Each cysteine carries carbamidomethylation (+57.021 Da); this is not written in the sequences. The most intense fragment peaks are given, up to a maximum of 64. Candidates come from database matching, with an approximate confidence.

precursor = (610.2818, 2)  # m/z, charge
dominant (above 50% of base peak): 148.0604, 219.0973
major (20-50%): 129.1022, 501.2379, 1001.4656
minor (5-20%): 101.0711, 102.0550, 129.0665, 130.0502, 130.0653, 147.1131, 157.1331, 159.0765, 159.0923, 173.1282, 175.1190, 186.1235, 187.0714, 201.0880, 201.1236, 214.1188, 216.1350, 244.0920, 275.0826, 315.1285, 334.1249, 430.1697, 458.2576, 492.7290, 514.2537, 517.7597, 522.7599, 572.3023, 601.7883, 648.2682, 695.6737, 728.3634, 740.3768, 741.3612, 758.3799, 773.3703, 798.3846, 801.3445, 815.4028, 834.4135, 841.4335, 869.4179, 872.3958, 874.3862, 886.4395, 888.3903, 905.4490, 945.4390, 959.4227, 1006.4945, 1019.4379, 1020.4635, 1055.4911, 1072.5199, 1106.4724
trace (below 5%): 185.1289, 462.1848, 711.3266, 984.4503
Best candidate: LSKENWGADAE
Match confidence: near certain, 99%
Chemical formula: C52H78N14O20
Monoisotopic mass: 1218.5517 Da
Error: -2.2 ppm
Matched intensity: 71%
Source protein: Pyruvate:ferredoxin (Flavodoxin) oxidoreductase (nifJ, A0A3E4KQ17)
Protein positions: 1175-1185
Taxon: Bacteroides intestinalis
Observed mass: 1218.549 Da
Order not shown by the fragments: K3-E4
Marked peaks:
148.0604: y1 +E
219.0973: y2 +A
334.1249: y3 +D
462.1848: y5 +GA
648.2682: y6 +W
1019.4379: y9 +KEN
1106.4724: y10 +S
201.1236: b2 +LS
458.2576: b4 +KE
572.3023: b5 +N
758.3799: b6 +W
815.4028: b7 +G
886.4395: b8 +A
1001.4656: b9 +D
501.2379: b9++
130.0502: y1-H2O
201.0880: y2-H2O
740.3768: b6-H2O
741.3612: b6-NH3
798.3846: b7-NH3
869.4179: b8-NH3
984.4503: b9-NH3
492.7290: b9-NH3++
1055.4911: b10-NH3
173.1282: a2
101.0711: GA-CO internal
129.0665: GA internal
159.0765: AD-CO internal
187.0714: AD internal
216.1350: SK internal
244.0920: EN internal
315.1285: GADA internal
430.1697: ENW internal
102.0550: imm. E
159.0923: imm. W

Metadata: Protein cleavage by trypsin. Tandem mass spectra were obtained on Orbitrap Exploris 480 by means of HCD fragmentation.